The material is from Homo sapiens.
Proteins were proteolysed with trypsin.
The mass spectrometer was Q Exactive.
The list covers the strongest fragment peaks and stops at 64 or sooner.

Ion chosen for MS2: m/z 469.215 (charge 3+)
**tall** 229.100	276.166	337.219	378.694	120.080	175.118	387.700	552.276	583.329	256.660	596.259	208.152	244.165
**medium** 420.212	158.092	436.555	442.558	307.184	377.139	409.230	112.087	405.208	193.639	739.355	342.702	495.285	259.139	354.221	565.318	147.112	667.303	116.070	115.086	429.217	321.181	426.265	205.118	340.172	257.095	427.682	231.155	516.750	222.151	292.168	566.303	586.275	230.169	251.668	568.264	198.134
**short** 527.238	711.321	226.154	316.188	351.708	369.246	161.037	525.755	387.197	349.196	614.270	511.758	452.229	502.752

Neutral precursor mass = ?
The calculation (m/z − 1.00728) × 3 returns 1404.623 Da.

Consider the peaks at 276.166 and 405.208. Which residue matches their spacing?
Difference 129.042, in line with glutamate (E) (residue mass 129.043).

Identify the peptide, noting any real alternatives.
[TMT6plex]-RGS[Phospho]EDFETR
How sure: confident

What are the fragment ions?
175.118 is y1 | 276.166 is y2 | 405.208 is y3 | 552.276 is y4 | 667.303 is y5 | 193.639 is b1 2+ | 222.151 is b2 2+ | 427.682 is b5 2+ | 158.092 is y1-NH3 | 259.139 is y2-NH3 | 387.197 is y3-H2O | 426.265 is b2-NH3 | 256.660 is b3-H3PO4 2+ | 321.181 is b4-H3PO4 2+ | 378.694 is b5-H3PO4 2+ | 452.229 is b6-H3PO4 2+ | 516.750 is b7-H3PO4 2+ | 436.555 is p-H3PO4 3+ | 112.087 is immonium R-NH3 | 120.080 is immonium F | 230.169 is intact tag

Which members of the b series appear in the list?
b1, b2 and b5.

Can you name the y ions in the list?
y1, y2, y3, y4 and y5.